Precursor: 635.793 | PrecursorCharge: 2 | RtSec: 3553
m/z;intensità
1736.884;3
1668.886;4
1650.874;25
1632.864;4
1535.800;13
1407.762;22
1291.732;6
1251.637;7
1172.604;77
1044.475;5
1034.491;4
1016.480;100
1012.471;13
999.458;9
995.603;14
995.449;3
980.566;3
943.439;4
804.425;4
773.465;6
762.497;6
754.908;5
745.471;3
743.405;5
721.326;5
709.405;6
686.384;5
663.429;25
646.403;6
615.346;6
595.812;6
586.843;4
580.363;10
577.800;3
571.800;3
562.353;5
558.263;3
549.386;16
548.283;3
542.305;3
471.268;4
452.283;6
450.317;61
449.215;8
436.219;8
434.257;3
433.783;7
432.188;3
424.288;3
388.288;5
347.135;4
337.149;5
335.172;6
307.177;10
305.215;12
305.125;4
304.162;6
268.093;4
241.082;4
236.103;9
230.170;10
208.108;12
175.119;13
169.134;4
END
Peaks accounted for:
175.119: y(1)
304.162: y(2)
452.283: b(1)
615.346: b(2)
686.384: b(3)
743.405: b(4)
558.263: y(6)-H3PO4
721.326: y(7)-H3PO4
424.288: a(1)
305.215: whole tag
Peptide: (tmtpro)-FYAGGS(ph)ER (prob. 90%)
Modified residues: a TMTpro tag on the N-terminus and phosphorylation on S6 | Chemical formula: C47[13C]7H81N12[15N]2O19P | Monoisotopic mass: 1269.5716 Da | Explained intensity: 10% | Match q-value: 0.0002 | From protein: NSFL1 cofactor p47 (Nsfl1c, Q9CZ44) | Residues: 94-101 | Taxon: Mus musculus | Observed mass: 1269.571 Da

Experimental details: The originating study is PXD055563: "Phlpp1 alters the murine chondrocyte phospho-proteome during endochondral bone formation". Organism of origin: Mus musculus. Recorded for this sample: material: chondrocytes; extract: phosphopeptide enriched (Fe-NTA); fraction: 10. enzyme=trypsin. The mass spectrometer was Orbitrap Fusion Lumos.